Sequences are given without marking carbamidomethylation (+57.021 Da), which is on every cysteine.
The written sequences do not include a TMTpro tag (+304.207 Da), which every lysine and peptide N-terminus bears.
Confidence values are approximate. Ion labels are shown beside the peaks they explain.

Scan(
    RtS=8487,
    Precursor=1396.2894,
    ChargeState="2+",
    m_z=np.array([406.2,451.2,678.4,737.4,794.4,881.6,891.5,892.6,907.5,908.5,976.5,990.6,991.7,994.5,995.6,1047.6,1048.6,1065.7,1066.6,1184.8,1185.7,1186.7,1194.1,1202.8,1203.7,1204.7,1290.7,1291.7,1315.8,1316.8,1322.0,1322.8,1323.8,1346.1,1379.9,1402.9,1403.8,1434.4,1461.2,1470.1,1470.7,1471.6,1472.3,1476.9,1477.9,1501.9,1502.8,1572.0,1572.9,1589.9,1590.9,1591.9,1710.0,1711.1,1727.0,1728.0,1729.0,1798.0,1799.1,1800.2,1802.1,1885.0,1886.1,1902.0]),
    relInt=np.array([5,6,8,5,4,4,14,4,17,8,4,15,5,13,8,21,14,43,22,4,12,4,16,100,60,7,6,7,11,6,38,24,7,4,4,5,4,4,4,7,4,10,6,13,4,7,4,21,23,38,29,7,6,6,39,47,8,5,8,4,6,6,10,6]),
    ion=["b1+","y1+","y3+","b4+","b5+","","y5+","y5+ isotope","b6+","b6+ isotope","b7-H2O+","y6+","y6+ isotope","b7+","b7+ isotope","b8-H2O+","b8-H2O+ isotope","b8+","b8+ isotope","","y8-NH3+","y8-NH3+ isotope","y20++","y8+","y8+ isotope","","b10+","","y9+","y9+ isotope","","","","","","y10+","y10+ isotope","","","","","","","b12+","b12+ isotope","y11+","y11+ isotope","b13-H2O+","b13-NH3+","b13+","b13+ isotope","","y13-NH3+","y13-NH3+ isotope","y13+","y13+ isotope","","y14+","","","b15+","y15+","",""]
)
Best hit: TPSFGISAPQVSIPDVNVNLK (99%)
Modified residues: only the fixed ones | Formula: C114[13C]14H209N27[15N]4O37 | Monoisotopic mass: 2790.5777 Da | Matched intensity: 80% | Bond coverage: 14 of 20 | Protein match: Neuroblast differentiation-associated protein AHNAK (AHNAK, Q09666) | Position in protein: 5184-5204 | Taxon: Homo sapiens | Observed mass: 2790.564 Da

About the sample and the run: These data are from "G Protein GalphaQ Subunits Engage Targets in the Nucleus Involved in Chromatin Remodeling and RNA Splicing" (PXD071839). The sample under study is from Homo sapiens. The sample: strain: HEK293A; material: cells; extract: streptavidin pulldown of biotinylated proteins; multiplexed conditions: Galphaq(Q209L)-TurboID, Galphaq(wild type)-TurboID, TurboID-CaaX control. The proteins were cleaved with trypsin. Fragmentation was carried out by CID, with Orbitrap Fusion as the instrument. Fragments were measured at unit resolution, so match them within 0.5 m/z.